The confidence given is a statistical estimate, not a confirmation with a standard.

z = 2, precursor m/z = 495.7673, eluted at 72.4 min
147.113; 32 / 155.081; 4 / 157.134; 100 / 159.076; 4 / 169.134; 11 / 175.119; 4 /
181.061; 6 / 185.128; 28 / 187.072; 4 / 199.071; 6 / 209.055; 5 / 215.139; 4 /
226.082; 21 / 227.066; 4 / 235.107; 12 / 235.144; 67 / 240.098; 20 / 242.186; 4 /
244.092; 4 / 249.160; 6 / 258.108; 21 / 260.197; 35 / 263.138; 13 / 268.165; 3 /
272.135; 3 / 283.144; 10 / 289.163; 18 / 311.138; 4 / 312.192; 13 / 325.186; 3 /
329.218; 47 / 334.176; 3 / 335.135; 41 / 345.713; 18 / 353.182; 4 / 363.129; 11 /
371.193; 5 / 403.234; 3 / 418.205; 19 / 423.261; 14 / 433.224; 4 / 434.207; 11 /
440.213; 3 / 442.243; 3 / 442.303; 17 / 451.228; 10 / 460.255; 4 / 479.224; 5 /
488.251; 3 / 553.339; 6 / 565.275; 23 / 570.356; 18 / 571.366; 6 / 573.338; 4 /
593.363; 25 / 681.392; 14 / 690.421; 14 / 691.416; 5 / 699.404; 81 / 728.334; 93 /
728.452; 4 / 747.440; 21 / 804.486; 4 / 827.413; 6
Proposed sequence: ENGPVAYLK, probability 99%
Formula: C45H71N11O14
Mass error: +1.9 ppm
Explained intensity: 19%
Backbone bonds with an ion: 6 of 8
Protein: ATP synthase subunit a (atpB, Q6MRR3)
Protein positions: 132-140
Measured neutral mass: 989.520 Da
Ion assignments: 260.197 y2, 147.113 y1, 593.363 y5, 226.082 b2-H2O, 747.440 y7, 345.713 y6++, 423.261 y3, 690.421 y6, 479.224 b5-H2O, 244.092 b2, 242.186 y2-H2O, 227.066 b2-NH3

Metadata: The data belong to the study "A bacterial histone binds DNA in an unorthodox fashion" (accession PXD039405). Sample details: organism: Bdellovibrio bacteriovorus; material: cells; extract: whole cell extract; method: Q Exactive, HCD, 120 min gradient. Peptides were generated by digestion with trypsin. Peptide fragmentation: HCD.